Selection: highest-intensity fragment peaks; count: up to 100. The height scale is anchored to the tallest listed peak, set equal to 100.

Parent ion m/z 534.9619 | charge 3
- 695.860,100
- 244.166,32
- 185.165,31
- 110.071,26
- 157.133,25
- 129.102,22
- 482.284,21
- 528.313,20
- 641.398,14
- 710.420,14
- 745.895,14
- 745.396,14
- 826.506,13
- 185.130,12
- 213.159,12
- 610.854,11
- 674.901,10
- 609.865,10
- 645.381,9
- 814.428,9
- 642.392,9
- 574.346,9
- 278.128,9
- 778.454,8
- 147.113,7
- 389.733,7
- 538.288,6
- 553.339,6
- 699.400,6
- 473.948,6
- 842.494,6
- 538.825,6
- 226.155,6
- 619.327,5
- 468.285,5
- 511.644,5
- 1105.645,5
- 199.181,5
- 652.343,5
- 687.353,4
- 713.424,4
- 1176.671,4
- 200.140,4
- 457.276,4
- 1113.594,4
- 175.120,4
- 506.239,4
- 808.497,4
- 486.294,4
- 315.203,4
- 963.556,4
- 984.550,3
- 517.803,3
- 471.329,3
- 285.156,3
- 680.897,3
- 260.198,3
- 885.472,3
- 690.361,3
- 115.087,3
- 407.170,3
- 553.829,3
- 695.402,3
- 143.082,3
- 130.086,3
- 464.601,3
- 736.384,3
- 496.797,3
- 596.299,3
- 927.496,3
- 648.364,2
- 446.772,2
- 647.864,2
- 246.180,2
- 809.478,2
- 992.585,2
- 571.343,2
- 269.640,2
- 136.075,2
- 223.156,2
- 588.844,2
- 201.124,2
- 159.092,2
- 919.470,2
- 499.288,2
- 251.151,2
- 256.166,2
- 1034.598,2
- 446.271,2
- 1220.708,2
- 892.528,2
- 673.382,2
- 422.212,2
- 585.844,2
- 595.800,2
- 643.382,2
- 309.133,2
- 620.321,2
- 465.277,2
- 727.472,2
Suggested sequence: LVSLDRQTALVECR [almost certain]
Monoisotopic mass: 1601.8559 Da | Intensity explained: 32% | Source protein: Alpha-2-macroglobulin domain protein (Amuc_1565, B2ULJ9) | Residues: 1093-1106 | Organism: Akkermansia muciniphila | Precursor neutral mass: 1601.864 Da | Order taken from the database: Q7-T8
Annotation: 175.120 y(1) | 185.165 a(2) | 213.159 b(2) | 278.128 y(2) | 407.170 y(3) | 506.239 y(4) | 538.288 y(9)^2 | 595.800 y(10)^2 | 596.299 y(10)^2 M+1 | 619.327 y(5) | 652.343 y(11)^2 | 687.353 y(12)-NH3^2 | 690.361 y(6) | 695.860 y(12)^2 | 736.384 y(13)-H2O^2 | 745.396 y(13)^2 | 745.895 y(13)^2 M+1 | 919.470 y(8) | 984.550 b(9)
Looks chimeric with: ALAKDLTLHIAAAAPK (3+), giving 147.113 y(1) | 185.130 b(2) | 244.166 y(2) | 256.166 b(3) | 315.203 y(3) | 457.276 y(5) | 499.288 b(5) | 528.313 y(6) | 641.398 y(7) | 713.424 b(7) | 778.454 y(8) | 826.506 b(8) | 992.585 y(10) | 1220.708 y(12)

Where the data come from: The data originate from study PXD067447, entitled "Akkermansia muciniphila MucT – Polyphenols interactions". Organism(s): Akkermansia muciniphila ATCC BAA-835. The sample: strain: MucT (ATCC BAA-835); material: cells; medium: basal medium; treatment: vehicle control; time: 12 h. The digestion used trypsin. Fragmentation: HCD; instrument: Orbitrap Exploris 480.